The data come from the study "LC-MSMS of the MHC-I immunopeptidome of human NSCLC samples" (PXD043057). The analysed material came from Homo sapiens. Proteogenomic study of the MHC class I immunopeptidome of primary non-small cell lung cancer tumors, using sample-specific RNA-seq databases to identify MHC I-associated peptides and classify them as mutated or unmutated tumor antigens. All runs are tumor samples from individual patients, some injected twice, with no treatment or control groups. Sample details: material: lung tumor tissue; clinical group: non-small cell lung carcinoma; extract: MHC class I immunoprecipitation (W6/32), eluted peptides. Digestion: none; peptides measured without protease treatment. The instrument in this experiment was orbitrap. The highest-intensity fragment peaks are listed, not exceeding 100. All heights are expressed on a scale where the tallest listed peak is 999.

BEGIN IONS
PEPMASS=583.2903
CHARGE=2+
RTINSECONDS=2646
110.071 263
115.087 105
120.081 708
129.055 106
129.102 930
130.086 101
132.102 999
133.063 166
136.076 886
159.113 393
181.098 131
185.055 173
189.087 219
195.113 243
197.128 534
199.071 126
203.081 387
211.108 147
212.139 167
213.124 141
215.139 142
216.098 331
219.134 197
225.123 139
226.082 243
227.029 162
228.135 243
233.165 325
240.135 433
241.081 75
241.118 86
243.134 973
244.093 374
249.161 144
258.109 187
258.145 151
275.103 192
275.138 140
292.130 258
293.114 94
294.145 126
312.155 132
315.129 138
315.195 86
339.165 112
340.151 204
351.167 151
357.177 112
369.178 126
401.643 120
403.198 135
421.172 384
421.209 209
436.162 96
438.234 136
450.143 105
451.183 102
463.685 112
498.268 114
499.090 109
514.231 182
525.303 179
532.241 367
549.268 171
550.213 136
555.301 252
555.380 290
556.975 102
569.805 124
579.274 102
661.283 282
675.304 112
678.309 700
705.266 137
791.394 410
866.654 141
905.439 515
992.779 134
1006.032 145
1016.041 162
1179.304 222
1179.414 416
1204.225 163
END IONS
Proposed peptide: KEYQELNEL
Match confidence: firm
Modifications: none
Precursor mass error: -0.2 ppm
Intensity explained: 35%
Bonds covered: 7 of 8
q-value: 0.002
Species: Homo sapiens
Measured neutral mass: 1164.566 Da
Stretches of unproven order: K1-E2
Assigned peaks: y1 = 132.102 | y2-H2O = 243.134 | imm(Y) = 136.076 | b5 = 678.309 | b7 = 905.439 | b2-H2O = 240.135 | b6 = 791.394 | int EYQ = 421.172 | b4-NH3 = 532.241 | b5-NH3 = 661.283 | b3 = 421.209 | b4 = 549.268 | b2 = 258.145 | b4++ = 275.138 | int EYQE = 550.213 | b3-H2O = 403.198 | y3-H2O = 357.177 | b2-NH3 = 241.118